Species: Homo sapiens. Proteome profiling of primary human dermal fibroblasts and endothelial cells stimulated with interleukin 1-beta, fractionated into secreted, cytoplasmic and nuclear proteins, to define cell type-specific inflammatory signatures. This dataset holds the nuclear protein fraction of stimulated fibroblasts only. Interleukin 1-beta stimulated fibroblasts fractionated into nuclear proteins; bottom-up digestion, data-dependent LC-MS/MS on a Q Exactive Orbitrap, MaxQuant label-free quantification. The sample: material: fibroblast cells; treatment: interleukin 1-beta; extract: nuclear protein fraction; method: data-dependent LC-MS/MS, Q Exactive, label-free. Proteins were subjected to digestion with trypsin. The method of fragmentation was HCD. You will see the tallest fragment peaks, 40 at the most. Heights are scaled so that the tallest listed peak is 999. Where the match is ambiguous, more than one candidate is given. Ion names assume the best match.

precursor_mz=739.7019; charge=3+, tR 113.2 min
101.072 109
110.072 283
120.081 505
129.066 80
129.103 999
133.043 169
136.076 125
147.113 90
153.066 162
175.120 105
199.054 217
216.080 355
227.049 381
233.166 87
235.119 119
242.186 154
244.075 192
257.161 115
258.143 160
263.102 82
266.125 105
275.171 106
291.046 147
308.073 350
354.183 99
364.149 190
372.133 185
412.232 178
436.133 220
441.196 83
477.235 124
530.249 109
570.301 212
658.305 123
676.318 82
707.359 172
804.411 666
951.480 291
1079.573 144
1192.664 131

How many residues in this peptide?
It contains 18 residues.

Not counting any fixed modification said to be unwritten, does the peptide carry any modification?
Yes, it has carbamidomethylation on C1 and oxidation on M2.

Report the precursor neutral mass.
Result 2216.084 Da; calc: (m/z − 1.00728) × 3.

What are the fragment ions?
y1+ +K = 147.11 | y2+ +Q = 275.17 | y3+ +H = 412.23 | y5+ +SA = 570.30 | y6+ +H = 707.36 | y6++ = 354.18 | y7+ +P = 804.41 | y8+ +F = 951.48 | y9+ +K = 1079.57 | y10+ +L = 1192.66 | b2+ +C(cam)M(ox) = 308.07 | b3+ +Q = 436.13 | y1-H2O+ = 129.10 | y2-H2O+ = 257.16 | y2-NH3+ = 258.14 | b2-CH4SO+ = 244.08 | b3-CH4SO+ = 372.13 | a1+ = 133.04 | internal PH = 235.12 | internal LK = 242.19 | internal DF = 263.10 | internal HQ = 266.13 | internal TDF = 364.15 | internal LTDF = 477.24 | internal PHSAH = 530.25 | internal PHSAHQ = 658.31 | immonium Q = 101.07 | immonium H = 110.07 | immonium F = 120.08

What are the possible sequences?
{"C(cam)M(ox)QLTDFILKFPHSAHQK": 0.99}

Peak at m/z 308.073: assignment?
mz=308.073; ion=b2+; description=the first 2 residues (CM), charge 1+

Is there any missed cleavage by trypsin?
1 found, after K10.

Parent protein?
Large ribosomal subunit protein eL14 (RPL14, P50914), residues 54 to 71.

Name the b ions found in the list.
b2 and b3.